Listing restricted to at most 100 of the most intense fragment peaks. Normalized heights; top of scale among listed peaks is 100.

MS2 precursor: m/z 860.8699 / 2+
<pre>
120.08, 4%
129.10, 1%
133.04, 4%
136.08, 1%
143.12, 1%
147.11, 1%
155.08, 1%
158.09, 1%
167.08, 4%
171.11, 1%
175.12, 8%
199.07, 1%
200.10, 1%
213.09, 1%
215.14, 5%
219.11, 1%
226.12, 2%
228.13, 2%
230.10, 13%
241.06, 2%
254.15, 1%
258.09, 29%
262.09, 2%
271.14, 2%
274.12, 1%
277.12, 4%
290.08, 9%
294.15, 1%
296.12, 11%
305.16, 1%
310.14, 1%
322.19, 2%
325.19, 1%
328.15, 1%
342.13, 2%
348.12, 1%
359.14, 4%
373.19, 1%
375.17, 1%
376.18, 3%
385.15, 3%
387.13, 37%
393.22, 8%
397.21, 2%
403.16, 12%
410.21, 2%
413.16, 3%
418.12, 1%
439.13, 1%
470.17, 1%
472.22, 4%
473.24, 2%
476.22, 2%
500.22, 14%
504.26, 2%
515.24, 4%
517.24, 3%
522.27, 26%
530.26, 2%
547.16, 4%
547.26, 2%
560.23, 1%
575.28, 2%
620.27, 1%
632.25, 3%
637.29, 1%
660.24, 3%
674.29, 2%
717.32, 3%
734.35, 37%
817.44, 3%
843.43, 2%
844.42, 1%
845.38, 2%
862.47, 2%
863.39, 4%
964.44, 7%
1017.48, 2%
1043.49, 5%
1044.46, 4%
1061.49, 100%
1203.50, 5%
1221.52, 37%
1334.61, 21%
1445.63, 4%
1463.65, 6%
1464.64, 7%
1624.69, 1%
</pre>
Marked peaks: 175.12 y1; 322.19 y2; 393.22 y3; 522.27 y4; 637.29 y5; 734.35 y6; 863.39 y7; 964.44 y8; 1061.49 y9; 1221.52 y10; 1334.61 y11; 1463.65 y12; 258.09 b2; 387.13 b3; 500.22 b4; 660.24 b5; 158.09 y1-NH3; 305.16 y2-NH3; 504.26 y4-H2O; 620.27 y5-NH3; 717.32 y6-NH3; 845.38 y7-H2O; 1043.49 y9-H2O; 1044.46 y9-NH3; 1203.50 y10-H2O; 1445.63 y12-H2O; 230.10 a2; 359.14 a3; 472.22 a4; 632.25 a5; 213.09 PD internal; 219.11 AF internal; 262.09 C(cam)E-CO internal; 274.12 LC(cam) internal; 290.08 C(cam)E internal; 310.14 PTE-H2O internal; 328.15 PTE internal; 342.13 EPD internal; 385.15 C(cam)EL-H2O internal; 403.16 C(cam)EL internal; 413.16 PDEA internal; 560.23 PDEAF internal; 120.08 imm F; 133.04 imm C(cam); 1464.64 y12 isotope
Suggested sequence: PC(cam)ELC(cam)PTEPDEAFR (prob. 99%)
PTMs: carbamidomethylation on C2 and carbamidomethylation on C5 | Molecular formula: C72H109N19O26S2 | Calculated mass: 1719.7233 Da | Error: +1.2 ppm | Intensity explained: 83% | Bond coverage: 12 of 13 | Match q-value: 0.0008 | Taxon: Mus musculus | Peptide ends: one end was not made by the enzyme | Order taken from the database: P1-C2

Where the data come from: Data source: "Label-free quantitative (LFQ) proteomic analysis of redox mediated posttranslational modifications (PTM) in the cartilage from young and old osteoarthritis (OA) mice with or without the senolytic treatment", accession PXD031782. The biological material was derived from Mus musculus. Sample conditions: strain: C57BL/6; material: knee joint cartilage; health: osteoarthritis (anterior cruciate ligament transection). Enzymatic digestion was performed using trypsin. Run on Q Exactive HF.